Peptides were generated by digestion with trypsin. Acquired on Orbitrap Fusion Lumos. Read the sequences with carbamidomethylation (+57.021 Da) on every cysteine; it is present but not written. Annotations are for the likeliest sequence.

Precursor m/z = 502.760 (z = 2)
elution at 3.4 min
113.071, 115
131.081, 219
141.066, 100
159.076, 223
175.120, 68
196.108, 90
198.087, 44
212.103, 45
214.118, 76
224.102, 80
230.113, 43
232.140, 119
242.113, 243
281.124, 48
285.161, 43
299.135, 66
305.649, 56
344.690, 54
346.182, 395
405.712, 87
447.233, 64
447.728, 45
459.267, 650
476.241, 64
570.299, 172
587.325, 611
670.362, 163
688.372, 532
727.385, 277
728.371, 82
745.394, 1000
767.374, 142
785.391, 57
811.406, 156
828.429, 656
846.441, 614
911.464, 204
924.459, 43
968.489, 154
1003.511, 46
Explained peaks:
a2 131.08
b2-H2O 141.07
b2 159.08
y1 175.12
internal TQ-H2O 212.10
internal TQ 230.11
y2 232.14
b3-H2O 242.11
b4-H2O 299.14
y6^2+ 344.69
y3 346.18
y4 459.27
y5-NH3 570.30
y5 587.33
y6-H2O 670.36
y6 688.37
y7-H2O 727.39
y7-NH3 728.37
y7 745.39
y8-H2O 828.43
y8 846.44
First choice: GTTGTQLNGR - high
Formula: C39H69N15O16 | Bonds covered: 8 of 9 | Observed mass: 1003.505 Da